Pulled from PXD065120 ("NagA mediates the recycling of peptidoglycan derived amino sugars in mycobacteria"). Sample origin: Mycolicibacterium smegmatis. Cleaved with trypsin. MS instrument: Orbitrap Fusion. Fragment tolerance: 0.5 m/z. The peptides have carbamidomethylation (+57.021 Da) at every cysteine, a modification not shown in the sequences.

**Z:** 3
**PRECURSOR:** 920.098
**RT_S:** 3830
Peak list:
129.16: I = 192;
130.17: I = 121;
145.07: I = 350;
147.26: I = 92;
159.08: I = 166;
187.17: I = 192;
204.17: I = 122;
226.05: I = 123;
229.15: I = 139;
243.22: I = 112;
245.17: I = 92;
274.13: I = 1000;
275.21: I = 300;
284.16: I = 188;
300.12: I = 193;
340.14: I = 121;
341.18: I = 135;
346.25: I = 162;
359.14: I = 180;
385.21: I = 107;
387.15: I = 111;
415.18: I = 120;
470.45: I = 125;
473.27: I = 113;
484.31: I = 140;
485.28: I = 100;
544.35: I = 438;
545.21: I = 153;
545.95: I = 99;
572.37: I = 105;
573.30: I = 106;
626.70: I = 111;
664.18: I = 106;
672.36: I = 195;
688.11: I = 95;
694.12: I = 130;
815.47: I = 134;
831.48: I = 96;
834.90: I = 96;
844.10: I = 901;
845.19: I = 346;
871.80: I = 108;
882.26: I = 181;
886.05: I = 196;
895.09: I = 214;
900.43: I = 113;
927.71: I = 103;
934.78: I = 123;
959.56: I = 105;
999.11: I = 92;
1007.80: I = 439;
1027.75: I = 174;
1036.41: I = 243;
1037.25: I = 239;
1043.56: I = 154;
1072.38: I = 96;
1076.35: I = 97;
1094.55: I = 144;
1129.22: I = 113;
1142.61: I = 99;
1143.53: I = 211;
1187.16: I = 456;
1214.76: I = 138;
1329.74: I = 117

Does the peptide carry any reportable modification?
No modifications to list.

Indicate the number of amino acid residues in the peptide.
Length: 27 residues.

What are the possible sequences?
SGEIDADGPETPFIDAEAQRDPTAAGK
P(correct): 99%

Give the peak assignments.
129.16 y1-H2O | 145.07 b2 | 147.26 y1 | 187.17 y2-NH3 | 204.17 y2 | 274.13 b3 | 275.21 y3 | 346.25 y4 | 387.15 b4 | 484.31 b5-H2O | 544.35 y6 | 545.21 y6 isotope | 572.37 y11++ | 573.30 b6 | 672.36 y19+++ | 815.47 y8 | 844.10 y16++ | 1007.80 y19++ | 1072.38 b11 | 1129.22 y22++ | 1143.53 y11 | 1214.76 y12 | 1329.74 y13

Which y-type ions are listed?
y1, y2, y3, y4, y6, y8, y11, y12, y13, y16, y19 and y22.